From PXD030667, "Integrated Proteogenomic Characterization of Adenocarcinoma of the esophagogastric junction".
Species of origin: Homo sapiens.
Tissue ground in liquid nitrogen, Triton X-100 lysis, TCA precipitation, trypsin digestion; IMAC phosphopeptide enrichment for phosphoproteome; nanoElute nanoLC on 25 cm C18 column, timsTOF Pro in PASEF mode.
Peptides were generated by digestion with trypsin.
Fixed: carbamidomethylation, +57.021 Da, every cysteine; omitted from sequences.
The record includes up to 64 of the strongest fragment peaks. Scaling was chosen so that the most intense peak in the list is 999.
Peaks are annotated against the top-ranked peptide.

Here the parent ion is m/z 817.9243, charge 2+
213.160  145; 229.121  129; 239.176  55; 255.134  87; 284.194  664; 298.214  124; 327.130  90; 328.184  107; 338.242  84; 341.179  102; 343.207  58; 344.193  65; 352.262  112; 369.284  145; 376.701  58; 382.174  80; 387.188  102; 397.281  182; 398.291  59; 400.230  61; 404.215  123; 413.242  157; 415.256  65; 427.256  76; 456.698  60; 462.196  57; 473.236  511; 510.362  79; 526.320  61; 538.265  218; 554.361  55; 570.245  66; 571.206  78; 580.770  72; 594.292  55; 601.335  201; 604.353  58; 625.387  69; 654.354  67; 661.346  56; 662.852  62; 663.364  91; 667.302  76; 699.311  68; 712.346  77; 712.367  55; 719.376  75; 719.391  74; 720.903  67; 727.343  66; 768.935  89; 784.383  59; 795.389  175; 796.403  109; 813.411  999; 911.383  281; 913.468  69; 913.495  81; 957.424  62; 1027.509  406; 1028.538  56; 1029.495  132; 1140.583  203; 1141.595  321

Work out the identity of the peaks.
y3 404.215, y4 571.206, y5 699.311, y7 911.383, b2 213.160, b3 284.194, b4 397.281, b5 510.362, b6 625.387, y3-NH3 387.188, y4-H3PO4 473.236, y5-H3PO4 601.335, y7-H3PO4 813.411, y9-H3PO4 1027.509, y10-H3PO4 1140.583, y12-H3PO4++ 662.852, y13-H3PO4++ 719.391, a4 369.284, parent-H3PO4++ 768.935, internal LAL 298.214, internal LDV 328.184, internal PDK 341.179

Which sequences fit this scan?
{"VLALLDVPDKS(ph)QEK": "99%"}

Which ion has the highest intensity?
Ion: y7-H3PO4. m/z: 813.411. Corresponds to the last 7 residues (PDKSQEK), charge 1+ after loss of phosphoric acid.

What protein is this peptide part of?
Golgi-resident adenosine 3',5'-bisphosphate 3'-phosphatase (BPNT2, Q9NX62), residues 273 to 286.

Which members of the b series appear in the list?
b2, b3, b4, b5 and b6.